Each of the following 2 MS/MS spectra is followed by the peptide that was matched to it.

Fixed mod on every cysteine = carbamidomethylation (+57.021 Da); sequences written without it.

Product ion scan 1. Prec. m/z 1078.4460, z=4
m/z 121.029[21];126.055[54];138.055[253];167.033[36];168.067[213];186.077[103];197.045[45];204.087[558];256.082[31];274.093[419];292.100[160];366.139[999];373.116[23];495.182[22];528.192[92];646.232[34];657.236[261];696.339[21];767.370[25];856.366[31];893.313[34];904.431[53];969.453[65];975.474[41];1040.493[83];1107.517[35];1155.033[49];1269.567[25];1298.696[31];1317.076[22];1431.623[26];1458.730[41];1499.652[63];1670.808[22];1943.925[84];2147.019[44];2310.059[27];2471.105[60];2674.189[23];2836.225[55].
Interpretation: LCPDCPLLAPLN[+2569.9046]DSR
Confidence in the match: very likely
PTMs: an N-glycan of composition HexNAc5Hex6NeuAc2 on N12; Monoisotopic mass: 4309.7381 Da; Precursor error: +3.9 ppm; Backbone bonds with an ion: 4 of 14; Source protein: Alpha-2-HS-glycoprotein (AHSG, P12763)
Identified fragments: [(646.232, "b5"), (856.366, "b7"), (969.453, "b8"), (1040.493, "b9"), (138.055, "HexNAc fragment"), (168.067, "HexNAc-2H2O"), (186.077, "HexNAc-H2O"), (204.087, "HexNAc"), (274.093, "NeuAc-H2O"), (292.100, "NeuAc"), (366.139, "HexHexNAc"), (528.192, "Hex2HexNAc"), (657.236, "HexHexNAcNeuAc"), (1155.033, "Y3²⁺"), (1317.076, "Y5²⁺"), (1943.925, "Y1"), (2147.019, "Y2"), (2471.105, "Y4"), (373.116, "int CPD"), (696.339, "int PDCPLL")]

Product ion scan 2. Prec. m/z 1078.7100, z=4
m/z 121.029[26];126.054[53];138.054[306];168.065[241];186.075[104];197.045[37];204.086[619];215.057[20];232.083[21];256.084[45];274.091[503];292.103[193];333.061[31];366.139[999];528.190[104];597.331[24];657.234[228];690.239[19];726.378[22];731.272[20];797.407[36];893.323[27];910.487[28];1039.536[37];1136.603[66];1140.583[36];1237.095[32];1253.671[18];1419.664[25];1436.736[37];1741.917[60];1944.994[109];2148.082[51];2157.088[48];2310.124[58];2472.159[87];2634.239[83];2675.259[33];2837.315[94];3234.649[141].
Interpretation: GLGFN[+2569.9046]LTELAEAEIHK
Confidence in the match: very likely
PTMs: an N-glycan of composition HexNAc5Hex6NeuAc2 on N5; Monoisotopic mass: 4310.8093 Da; Precursor error: +0.4 ppm; Backbone bonds with an ion: 7 of 15; Source protein: Alpha-1-antiproteinase (SERPINA1, P34955)
Identified fragments: [(597.331, "y5"), (726.378, "y6"), (797.407, "y7"), (910.487, "y8"), (1039.536, "y9"), (1140.583, "y10"), (1253.671, "y11"), (138.054, "HexNAc fragment"), (168.065, "HexNAc-2H2O"), (186.075, "HexNAc-H2O"), (204.086, "HexNAc"), (274.091, "NeuAc-H2O"), (292.103, "NeuAc"), (366.139, "HexHexNAc"), (528.190, "Hex2HexNAc"), (657.234, "HexHexNAcNeuAc"), (1741.917, "Y0"), (1944.994, "Y1"), (2148.082, "Y2"), (2310.124, "Y3"), (2472.159, "Y4"), (2634.239, "Y5")]

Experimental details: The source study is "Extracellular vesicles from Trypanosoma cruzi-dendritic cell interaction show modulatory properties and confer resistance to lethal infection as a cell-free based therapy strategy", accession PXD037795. The sample under study is from Trypanosoma cruzi. Experimental condition: material: extracellular vesicles from culture supernatant (100,000 g pellet); time: 20 h culture; medium: serum-free medium. Digestion of the proteins employed trypsin. Analysis was carried out on TripleTOF 5600.